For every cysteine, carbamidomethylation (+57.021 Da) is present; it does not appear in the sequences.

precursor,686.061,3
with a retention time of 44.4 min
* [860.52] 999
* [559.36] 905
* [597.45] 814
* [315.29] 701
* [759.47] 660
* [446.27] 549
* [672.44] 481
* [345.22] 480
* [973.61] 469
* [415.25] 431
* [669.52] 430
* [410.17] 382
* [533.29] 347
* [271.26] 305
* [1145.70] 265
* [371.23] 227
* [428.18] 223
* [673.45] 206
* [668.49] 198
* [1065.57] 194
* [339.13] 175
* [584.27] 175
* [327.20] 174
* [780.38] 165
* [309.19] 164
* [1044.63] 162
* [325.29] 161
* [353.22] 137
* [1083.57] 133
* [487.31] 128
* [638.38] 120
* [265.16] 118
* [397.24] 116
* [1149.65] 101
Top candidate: DGPSAGVTILTALTSLLTGIR
Reliability: confident, 99%
Calculated mass: 2055.1576 Da
Cleavages seen: 11 of 20
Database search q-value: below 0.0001
Observed mass: 2055.161 Da
Marked peaks: y3 345.22, y4 446.27, y5 559.36, y6 672.44, y7 759.47, y8 860.52, y9 973.61, y9^2 487.31, y10 1044.63, y11 1145.70, b5 428.18, b7 584.27, b12 1083.57, b4-H2O 339.13, b5-H2O 410.17, b9-H2O 780.38, b12-H2O 1065.57, internal GVTI 371.23, internal LTSL 415.25

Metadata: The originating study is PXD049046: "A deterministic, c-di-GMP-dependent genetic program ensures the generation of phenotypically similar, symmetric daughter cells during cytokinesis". Source organism: Myxococcus xanthus. Sample details: material: cells; treatment: biotin 100 µM and cephalexin 35 µg/ml; time: 4 h; medium: 1% CTT liquid medium; extract: streptavidin enrichment of biotinylated proteins, on-bead tryptic digest. Proteolysis was carried out with trypsin. Tandem mass spectra were obtained on Orbitrap Exploris 480 by means of HCD fragmentation.